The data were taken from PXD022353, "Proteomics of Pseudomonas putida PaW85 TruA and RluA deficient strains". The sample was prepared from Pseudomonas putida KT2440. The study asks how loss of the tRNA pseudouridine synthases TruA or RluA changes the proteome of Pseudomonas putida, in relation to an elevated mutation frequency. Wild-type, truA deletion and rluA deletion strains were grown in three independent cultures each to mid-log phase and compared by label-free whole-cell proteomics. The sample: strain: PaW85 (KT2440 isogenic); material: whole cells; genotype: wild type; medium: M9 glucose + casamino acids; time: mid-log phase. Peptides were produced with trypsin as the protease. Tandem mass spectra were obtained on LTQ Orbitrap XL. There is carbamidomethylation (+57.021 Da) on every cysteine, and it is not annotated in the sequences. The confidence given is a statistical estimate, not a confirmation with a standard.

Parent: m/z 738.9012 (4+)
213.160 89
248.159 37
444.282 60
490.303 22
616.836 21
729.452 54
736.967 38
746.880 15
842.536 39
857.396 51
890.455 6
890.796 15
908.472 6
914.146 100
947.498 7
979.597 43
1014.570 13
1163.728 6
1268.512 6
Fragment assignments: 248.159 (y2 +TK) | 444.282 (y4 +PV) | 729.452 (y7 +ALT) | 842.536 (y8 +I) | 979.597 (y9 +H) | 490.303 (y9(2+)) | 1163.728 (y11 +AL) | 736.967 (y14(2+) +PLV) | 1014.570 (y20(2+)) | 890.455 (y25(3+)) | 914.146 (y26(3+) +A) | 213.160 (b2 +LV) | 890.796 (y25(3+) M+1)
Best candidate: LVANQMMHGPTGNEPLVALHIALTPVTK
Match confidence: 90%
Elemental formula: C131H218N36O37S2
Calculated monoisotopic mass: 2951.5725 Da
Precursor mass error: +1.1 ppm
Share of listed intensity explained: 83%
Cleavages seen: 10 of 27
Protein match: Uncharacterized protein (PP_1795, Q88LY1)
Location: 242-269
Taxon: Pseudomonas putida